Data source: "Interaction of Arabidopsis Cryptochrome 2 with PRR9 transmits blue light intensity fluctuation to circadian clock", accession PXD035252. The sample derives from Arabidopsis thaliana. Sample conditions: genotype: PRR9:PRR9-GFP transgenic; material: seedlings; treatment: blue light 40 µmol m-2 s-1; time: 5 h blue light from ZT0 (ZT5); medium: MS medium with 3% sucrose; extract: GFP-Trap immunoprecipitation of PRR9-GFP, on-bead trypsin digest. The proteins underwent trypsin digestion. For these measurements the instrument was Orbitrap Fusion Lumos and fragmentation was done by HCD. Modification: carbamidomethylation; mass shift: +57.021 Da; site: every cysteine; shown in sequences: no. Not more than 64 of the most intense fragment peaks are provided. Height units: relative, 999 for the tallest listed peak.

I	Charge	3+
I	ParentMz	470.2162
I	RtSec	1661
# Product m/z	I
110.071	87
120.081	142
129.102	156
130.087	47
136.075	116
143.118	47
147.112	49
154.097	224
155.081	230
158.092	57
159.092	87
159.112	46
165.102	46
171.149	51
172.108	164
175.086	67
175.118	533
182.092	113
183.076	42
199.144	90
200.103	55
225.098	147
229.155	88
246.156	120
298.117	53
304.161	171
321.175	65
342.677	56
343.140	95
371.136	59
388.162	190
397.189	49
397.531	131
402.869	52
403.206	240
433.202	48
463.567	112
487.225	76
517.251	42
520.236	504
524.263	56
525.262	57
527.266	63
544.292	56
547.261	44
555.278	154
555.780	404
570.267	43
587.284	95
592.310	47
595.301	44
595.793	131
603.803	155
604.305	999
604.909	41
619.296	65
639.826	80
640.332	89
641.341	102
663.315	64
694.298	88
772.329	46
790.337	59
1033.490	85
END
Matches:
1. SHYVTDSVSEER [99%]
Molecular formula: C58H89N17O24; Monoisotopic mass: 1407.6266 Da; Error: +0.1 ppm; Matched intensity: 27%; Bonds covered: 8 of 11; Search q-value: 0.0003; Precursor neutral mass: 1407.627 Da; Order not fixed by the main ion series: S1-H2, T5-S7
Peak assignments: [(175.118, "y1"), (304.161, "y2"), (433.202, "y3"), (520.236, "y4"), (619.296, "y5"), (225.098, "b2"), (388.162, "b3"), (487.225, "b4"), (790.337, "b7"), (158.092, "y1-NH3"), (570.267, "b5-H2O"), (772.329, "b7-H2O"), (110.071, "immonium H"), (136.075, "immonium Y")]